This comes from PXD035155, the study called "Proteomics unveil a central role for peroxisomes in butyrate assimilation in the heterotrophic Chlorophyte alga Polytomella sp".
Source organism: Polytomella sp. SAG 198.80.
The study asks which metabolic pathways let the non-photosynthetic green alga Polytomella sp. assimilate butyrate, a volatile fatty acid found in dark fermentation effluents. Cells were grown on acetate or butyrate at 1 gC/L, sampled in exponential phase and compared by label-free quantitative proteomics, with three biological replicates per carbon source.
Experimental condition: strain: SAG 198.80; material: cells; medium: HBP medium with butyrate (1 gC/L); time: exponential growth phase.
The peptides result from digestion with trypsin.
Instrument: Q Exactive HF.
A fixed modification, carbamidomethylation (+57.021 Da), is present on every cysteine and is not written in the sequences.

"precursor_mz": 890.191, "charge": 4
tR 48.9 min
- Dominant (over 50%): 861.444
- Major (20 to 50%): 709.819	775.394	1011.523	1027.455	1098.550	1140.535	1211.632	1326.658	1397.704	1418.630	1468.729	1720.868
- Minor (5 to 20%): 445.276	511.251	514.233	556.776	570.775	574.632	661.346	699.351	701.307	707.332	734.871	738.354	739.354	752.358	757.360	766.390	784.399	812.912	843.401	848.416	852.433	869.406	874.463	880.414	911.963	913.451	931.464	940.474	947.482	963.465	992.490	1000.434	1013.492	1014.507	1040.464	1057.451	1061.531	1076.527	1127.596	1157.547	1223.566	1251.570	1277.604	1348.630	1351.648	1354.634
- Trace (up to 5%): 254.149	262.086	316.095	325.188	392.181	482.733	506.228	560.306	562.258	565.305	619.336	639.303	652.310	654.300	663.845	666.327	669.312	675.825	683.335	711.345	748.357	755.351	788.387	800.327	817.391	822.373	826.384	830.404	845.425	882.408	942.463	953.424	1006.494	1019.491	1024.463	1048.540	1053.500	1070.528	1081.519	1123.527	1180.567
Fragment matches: internal-PGV (254.149), b2 (262.086), internal-PGVA (325.188), internal-LYD (392.181), y4 (445.276), internal-PGVAAD (511.251), b9^2 (514.233), y5 (560.306), b10-NH3^2 (562.258), b10^2 (570.775), y17^3 (574.632), b11^2 (652.310), y6 (661.346), y12^2 (663.845), y13^2 (699.351), b12-NH3^2 (701.307), b12^2 (709.819), y14^2 (734.871), b13-H2O^2 (757.360), y7 (775.394), y15^2 (784.399), b7 (800.327), y16^2 (812.912), y17-H2O^2 (852.433), y17^2 (861.444), y8 (874.463), y18^2 (911.963), y19-H2O^2 (931.464), y19^2 (940.474), b9-CH4SO (963.465), y9 (1011.523), b9 (1027.455), y21-H2O^2 (1061.531), y30^3 (1070.528), y10-NH3 (1081.519), y10 (1098.550), b10-NH3 (1123.527), b10 (1140.535), y11 (1211.632), y12 (1326.658), b12-CH4SO (1354.634), y13 (1397.704), b12 (1418.630), y14 (1468.729)
Sequence: M[+15.9949]NSQVSHLNLYDLFGTPGVAADISHVNTN[+0.9840]AQVK
Est. probability: 95%
Modified residues: oxidation on M1 and deamidation on N29 | Elemental formula: C154H241N43O52S | Protein match: Malate dehydrogenase (PPAR00522_LOCUS17819, A0A6U0Y689) | Location: 46-78